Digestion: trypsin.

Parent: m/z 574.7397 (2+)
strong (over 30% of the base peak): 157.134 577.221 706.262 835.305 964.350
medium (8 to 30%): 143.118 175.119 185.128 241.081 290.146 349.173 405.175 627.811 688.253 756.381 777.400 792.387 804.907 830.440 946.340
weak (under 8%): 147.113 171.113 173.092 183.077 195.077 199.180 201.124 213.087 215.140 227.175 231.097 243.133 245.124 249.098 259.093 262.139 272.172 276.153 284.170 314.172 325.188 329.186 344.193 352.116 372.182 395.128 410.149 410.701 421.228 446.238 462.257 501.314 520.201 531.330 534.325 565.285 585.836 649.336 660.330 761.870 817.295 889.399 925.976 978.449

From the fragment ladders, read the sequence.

The neutral mass of the precursor (m/z 574.7397, 2+) is 1147.465 Da.

y ladder, starting at 19.018 for water plus a proton, read from the C-terminus:
y1 175.119: +156.101 = R
y2 290.146: +115.027 = D
y3 405.175: +115.029 = D
y4 520.201: +115.026 = D
y5 577.221: +57.020 = G
y6 706.262: +129.041 = E
y7 835.305: +129.043 = E
y8 964.350: +129.045 = E
MH+ exceeds the last y ion by 184.12, corresponding to possibly A + L/I

Beginning at a proton (1.007), read the b ions from the N-terminus:
b2 185.128: +184.121 = possibly A + L/I
b3 314.172: +129.044 = E

The steps fix [184.121 Da]EEEGDDDR, where a mass stands for residues that they leave open.

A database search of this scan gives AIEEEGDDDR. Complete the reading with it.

184.121 = AI (calculated 184.121)
The peptide's calculated mass is 1147.463 Da.

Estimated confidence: 0.99
Peak identities:
- y8, 964.350
- a2, 157.134
- y7, 835.305
- y5, 577.221
- y6, 706.262
- y2, 290.146
- y8-H2O, 946.340
- b2, 185.128
- y1, 175.119
- y3, 405.175
- internal EE-H2O, 241.081
- y6-H2O, 688.253
- internal EE, 259.093
- y7-H2O, 817.295
- y4, 520.201
- internal IE-CO, 215.140
- b3, 314.172
- internal IE, 243.133
- internal EE-CO, 231.097